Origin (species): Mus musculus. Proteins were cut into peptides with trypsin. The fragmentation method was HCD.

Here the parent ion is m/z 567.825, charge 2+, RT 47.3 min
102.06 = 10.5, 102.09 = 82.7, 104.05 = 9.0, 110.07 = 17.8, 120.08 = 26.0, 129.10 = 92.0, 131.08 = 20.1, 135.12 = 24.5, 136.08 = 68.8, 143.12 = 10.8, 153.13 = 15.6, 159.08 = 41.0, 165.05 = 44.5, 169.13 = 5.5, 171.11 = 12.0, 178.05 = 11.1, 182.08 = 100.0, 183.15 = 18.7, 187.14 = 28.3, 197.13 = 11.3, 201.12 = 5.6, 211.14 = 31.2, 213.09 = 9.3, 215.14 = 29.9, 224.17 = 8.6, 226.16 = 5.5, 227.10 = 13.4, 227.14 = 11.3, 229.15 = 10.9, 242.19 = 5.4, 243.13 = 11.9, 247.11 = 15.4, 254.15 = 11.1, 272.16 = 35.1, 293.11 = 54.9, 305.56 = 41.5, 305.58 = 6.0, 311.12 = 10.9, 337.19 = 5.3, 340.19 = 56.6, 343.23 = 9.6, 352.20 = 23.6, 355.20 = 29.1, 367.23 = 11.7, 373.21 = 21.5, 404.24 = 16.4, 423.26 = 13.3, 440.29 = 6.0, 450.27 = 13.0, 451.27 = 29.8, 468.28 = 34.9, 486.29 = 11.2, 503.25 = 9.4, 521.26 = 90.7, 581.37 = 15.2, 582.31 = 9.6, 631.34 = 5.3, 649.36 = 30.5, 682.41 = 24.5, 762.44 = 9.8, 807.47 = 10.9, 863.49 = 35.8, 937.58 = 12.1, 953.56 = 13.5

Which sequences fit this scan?
TGITLKPLEY (99%)

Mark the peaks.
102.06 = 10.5 [Imm-E], 102.09 = 82.7 [n/a], 104.05 = 9.0 [n/a], 110.07 = 17.8 [n/a], 120.08 = 26.0 [n/a], 129.10 = 92.0 [n/a], 131.08 = 20.1 [a2], 135.12 = 24.5 [n/a], 136.08 = 68.8 [Imm-Y], 143.12 = 10.8 [int GI-28], 153.13 = 15.6 [n/a], 159.08 = 41.0 [b2], 165.05 = 44.5 [n/a], 169.13 = 5.5 [n/a], 171.11 = 12.0 [int GI], 178.05 = 11.1 [n/a], 182.08 = 100.0 [y1], 183.15 = 18.7 [int PL-28], 187.14 = 28.3 [int IT-28], 197.13 = 11.3 [int IT-18], 201.12 = 5.6 [n/a], 211.14 = 31.2 [int PL], 213.09 = 9.3 [n/a], 215.14 = 29.9 [int IT], 224.17 = 8.6 [n/a], 226.16 = 5.5 [int KP], 227.10 = 13.4 [n/a], 227.14 = 11.3 [n/a], 229.15 = 10.9 [n/a], 242.19 = 5.4 [int LK], 243.13 = 11.9 [int LE], 247.11 = 15.4 [n/a], 254.15 = 11.1 [b3-18], 272.16 = 35.1 [b3], 293.11 = 54.9 [y2-18], 305.56 = 41.5 [n/a], 305.58 = 6.0 [n/a], 311.12 = 10.9 [y2], 337.19 = 5.3 [n/a], 340.19 = 56.6 [int PLE], 343.23 = 9.6 [int TLK], 352.20 = 23.6 [n/a], 355.20 = 29.1 [b4-18], 367.23 = 11.7 [n/a], 373.21 = 21.5 [b4], 404.24 = 16.4 [n/a], 423.26 = 13.3 [n/a], 440.29 = 6.0 [int TLKP], 450.27 = 13.0 [n/a], 451.27 = 29.8 [n/a], 468.28 = 34.9 [b5-18], 486.29 = 11.2 [b5], 503.25 = 9.4 [y4-18], 521.26 = 90.7 [y4], 581.37 = 15.2 [n/a], 582.31 = 9.6 [n/a], 631.34 = 5.3 [y5-18], 649.36 = 30.5 [y5], 682.41 = 24.5 [n/a], 762.44 = 9.8 [y6], 807.47 = 10.9 [n/a], 863.49 = 35.8 [y7], 937.58 = 12.1 [n/a], 953.56 = 13.5 [b9]

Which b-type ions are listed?
b2, b3, b4, b5 and b9.

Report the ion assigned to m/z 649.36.
At m/z 649.36 the ion is y5, which denotes the last 5 residues (KPLEY), charge 1+.

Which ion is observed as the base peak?
The ion observed at m/z 182.08 is y1. It represents the last residue (Y), charge 1+.